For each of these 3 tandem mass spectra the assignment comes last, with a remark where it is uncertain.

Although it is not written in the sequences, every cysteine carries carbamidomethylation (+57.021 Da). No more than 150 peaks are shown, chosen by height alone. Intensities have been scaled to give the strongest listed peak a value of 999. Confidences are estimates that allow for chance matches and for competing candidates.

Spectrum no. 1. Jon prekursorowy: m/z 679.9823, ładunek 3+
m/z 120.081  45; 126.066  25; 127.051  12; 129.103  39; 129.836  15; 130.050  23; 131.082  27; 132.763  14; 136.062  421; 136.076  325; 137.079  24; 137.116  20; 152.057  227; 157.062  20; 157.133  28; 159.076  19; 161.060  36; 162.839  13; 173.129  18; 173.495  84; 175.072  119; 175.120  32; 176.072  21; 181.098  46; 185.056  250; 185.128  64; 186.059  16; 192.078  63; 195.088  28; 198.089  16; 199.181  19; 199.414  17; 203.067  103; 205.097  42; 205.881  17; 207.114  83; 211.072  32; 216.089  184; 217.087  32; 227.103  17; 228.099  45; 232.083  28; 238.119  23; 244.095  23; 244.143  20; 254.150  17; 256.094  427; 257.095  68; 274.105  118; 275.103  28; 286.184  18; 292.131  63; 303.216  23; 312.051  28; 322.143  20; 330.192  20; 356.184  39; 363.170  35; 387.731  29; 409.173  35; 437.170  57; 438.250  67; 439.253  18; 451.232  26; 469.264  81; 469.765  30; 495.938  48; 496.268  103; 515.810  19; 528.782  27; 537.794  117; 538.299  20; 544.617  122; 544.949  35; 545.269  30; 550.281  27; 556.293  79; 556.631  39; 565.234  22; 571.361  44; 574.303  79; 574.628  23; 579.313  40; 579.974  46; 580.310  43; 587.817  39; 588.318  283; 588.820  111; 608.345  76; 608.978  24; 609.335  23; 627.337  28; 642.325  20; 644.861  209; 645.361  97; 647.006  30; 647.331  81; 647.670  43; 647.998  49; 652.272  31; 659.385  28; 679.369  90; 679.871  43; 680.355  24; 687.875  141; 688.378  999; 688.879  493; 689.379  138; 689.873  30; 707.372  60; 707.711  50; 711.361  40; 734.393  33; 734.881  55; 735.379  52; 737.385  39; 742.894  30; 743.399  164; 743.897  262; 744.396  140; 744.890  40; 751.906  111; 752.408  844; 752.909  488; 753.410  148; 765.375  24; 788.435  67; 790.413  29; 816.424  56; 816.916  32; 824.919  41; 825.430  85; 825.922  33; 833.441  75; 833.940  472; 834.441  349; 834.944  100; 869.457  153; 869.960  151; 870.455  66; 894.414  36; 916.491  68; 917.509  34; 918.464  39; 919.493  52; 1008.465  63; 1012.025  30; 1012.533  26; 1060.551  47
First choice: DSAYQSITHYR(+10)PVS(ph)ASR(+10)
Estimated probability: 0.65
Other candidates: DSAYQSITHYR(+10)PVSAS(ph)R(+10) (prob. 0.35)
The peaks do not settle the modification site.
Explained peaks for the first candidate: 131.082 (internal-SA-28), 136.076 (imm(Y)), 137.079 (imm(Y) 13C), 159.076 (internal-SA), 175.072 (a2), 176.072 (a2 13C), 185.056 (b2-18), 185.128 (y1), 186.059 (b2-18 13C), 203.067 (b2), 254.150 (y2-18), 256.094 (b3-18), 257.095 (b3-18 13C), 274.105 (b3), 275.103 (b3 13C), 292.131 (internal-YQ), 322.143 (internal-SAY), 363.170 (internal-AYQ), 387.731 (y7-98(2+)), 409.173 (a4), 437.170 (b4), 469.264 (y8-98(2+)), 469.765 (y8-98(2+) 13C), 537.794 (y9-98(2+)), 538.299 (y9-98(2+) 13C), 565.234 (b5), 588.318 (y10-98(2+)), 588.820 (y10-98(2+) 13C), 608.345 (y6-98), 644.861 (y11-98(2+)), 645.361 (y11-98(2+) 13C), 647.331 (prec-98(3+)), 647.670 (prec-98(3+) 13C), 647.998 (prec-98(3+) 13C2), 652.272 (b6), 688.378 (y12-98(2+)), 688.879 (y12-98(2+) 13C), 689.379 (y12-98(2+) 13C2), 689.873 (y12-98(2+) 13C3), 737.385 (y12(2+)), 752.408 (y13-98(2+)), 752.909 (y13-98(2+) 13C), 753.410 (y13-98(2+) 13C2), 765.375 (b7), 833.940 (y14-98(2+)), 834.441 (y14-98(2+) 13C), 834.944 (y14-98(2+) 13C2), 869.457 (y15-98(2+)), 869.960 (y15-98(2+) 13C), 870.455 (y15-98(2+) 13C2), 918.464 (y15(2+))

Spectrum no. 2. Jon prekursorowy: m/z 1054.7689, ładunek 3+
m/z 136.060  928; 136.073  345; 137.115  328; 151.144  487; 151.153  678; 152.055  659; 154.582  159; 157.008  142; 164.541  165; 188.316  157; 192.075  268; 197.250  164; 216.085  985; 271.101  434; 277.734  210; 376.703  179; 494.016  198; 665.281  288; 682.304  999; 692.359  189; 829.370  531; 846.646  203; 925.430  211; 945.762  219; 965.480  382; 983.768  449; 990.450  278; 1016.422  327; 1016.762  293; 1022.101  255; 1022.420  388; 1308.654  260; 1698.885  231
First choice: unidentified

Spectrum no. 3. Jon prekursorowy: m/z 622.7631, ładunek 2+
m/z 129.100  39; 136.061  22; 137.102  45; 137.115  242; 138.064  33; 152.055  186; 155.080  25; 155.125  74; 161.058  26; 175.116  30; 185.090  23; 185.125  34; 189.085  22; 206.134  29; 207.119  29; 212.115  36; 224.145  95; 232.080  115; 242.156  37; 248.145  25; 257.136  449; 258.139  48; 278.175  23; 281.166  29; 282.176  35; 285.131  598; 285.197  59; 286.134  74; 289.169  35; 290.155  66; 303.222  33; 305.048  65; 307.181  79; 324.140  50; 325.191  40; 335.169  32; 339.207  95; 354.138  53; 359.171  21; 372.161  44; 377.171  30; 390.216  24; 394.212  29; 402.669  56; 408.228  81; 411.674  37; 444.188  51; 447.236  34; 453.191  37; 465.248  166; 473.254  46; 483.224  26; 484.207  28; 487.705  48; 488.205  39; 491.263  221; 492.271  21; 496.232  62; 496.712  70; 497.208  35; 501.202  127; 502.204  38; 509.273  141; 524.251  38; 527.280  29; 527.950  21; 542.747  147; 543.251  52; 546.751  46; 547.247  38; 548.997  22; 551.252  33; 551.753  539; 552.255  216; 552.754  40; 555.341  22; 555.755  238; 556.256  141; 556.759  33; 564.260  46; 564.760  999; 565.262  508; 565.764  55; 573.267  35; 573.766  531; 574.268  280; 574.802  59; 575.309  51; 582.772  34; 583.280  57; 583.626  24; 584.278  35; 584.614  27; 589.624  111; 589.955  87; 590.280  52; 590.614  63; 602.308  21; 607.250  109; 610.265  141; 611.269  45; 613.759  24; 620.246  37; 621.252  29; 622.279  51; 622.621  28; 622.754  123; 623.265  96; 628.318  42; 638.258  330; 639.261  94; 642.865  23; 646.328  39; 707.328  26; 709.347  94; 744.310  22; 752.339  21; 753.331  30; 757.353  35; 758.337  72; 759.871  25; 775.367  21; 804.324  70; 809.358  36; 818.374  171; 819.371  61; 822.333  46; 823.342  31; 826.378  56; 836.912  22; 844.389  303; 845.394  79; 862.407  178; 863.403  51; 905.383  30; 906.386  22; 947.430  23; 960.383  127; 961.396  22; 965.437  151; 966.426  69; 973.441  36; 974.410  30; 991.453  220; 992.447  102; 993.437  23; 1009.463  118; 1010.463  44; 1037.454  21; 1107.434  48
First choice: HFSEHPST(ph)SK(+8)
Estimated probability: 0.60
Other candidates: HFSEHPS(ph)TSK(+8) (prob. 0.20); HFSEHPSTS(ph)K(+8) (prob. 0.20)
The peaks do not settle the modification site.
Explained peaks for the first candidate: 137.115 (y1-18), 155.125 (y1), 224.145 (y2-18), 242.156 (y2), 257.136 (a2), 258.139 (a2 13C), 285.131 (b2), 286.134 (b2 13C), 325.191 (y3-98), 354.138 (internal-SEH), 372.161 (b3), 402.669 (b7-18(2+)), 411.674 (b7(2+)), 453.191 (b8-98(2+)), 496.712 (b9-98(2+)), 497.208 (b9-98(2+) 13C), 501.202 (b4), 502.204 (b4 13C), 509.273 (y5-98), 573.766 (prec-98(2+)), 574.268 (prec-98(2+) 13C), 607.250 (y5), 610.265 (a5), 611.269 (a5 13C), 620.246 (b5-18), 621.252 (b5-18 13C), 622.754 (prec(2+)), 623.265 (prec(2+) 13C), 638.258 (b5), 639.261 (b5 13C), 646.328 (y6-98), 744.310 (y6), 775.367 (y7-98), 804.324 (b7-18), 822.333 (b7), 823.342 (b7 13C), 862.407 (y8-98), 863.403 (y8-98 13C), 905.383 (b8-98), 906.386 (b8-98 13C), 960.383 (y8), 961.396 (y8 13C), 1009.463 (y9-98), 1010.463 (y9-98 13C), 1107.434 (y9)

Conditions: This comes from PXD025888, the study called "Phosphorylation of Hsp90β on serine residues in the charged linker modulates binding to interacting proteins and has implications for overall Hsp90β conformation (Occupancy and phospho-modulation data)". Organism of origin: Homo sapiens. The data come from Orbitrap Fusion.